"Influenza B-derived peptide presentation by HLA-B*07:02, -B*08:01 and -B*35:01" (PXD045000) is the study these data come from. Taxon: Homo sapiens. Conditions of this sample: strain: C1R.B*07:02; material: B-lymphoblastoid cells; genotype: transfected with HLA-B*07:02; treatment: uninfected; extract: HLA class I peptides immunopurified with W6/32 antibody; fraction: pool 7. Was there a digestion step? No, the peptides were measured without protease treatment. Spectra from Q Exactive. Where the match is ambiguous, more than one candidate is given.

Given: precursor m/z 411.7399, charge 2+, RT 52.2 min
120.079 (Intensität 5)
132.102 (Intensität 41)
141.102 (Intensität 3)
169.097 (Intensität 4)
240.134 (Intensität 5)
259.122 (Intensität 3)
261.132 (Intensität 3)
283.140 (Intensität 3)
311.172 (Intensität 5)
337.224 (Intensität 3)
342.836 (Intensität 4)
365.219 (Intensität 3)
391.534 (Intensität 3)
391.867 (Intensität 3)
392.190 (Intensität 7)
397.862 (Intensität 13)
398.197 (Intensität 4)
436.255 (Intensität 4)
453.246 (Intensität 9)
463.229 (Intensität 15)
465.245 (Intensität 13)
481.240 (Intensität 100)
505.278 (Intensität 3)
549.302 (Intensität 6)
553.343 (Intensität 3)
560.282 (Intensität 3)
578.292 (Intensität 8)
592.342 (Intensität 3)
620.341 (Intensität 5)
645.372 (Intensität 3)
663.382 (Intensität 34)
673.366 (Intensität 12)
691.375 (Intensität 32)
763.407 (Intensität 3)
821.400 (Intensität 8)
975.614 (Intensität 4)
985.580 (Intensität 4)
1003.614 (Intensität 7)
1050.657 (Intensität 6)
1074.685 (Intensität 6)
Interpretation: APAGPSPLL
Est. probability: 60%
Next best: PAGTPGPIL (20%); another sequence or form (20%)
Measured neutral mass: 821.465 Da
Assigned peaks (top candidate): 132.102 [y(1)], 141.102 [a(2)], 169.097 [b(2)], 240.134 [b(3)], 453.246 [a(6)], 463.229 [b(6)-H2O], 481.240 [b(6)], 560.282 [b(7)-H2O], 578.292 [b(7)], 663.382 [a(8)], 673.366 [b(8)-H2O], 691.375 [b(8)]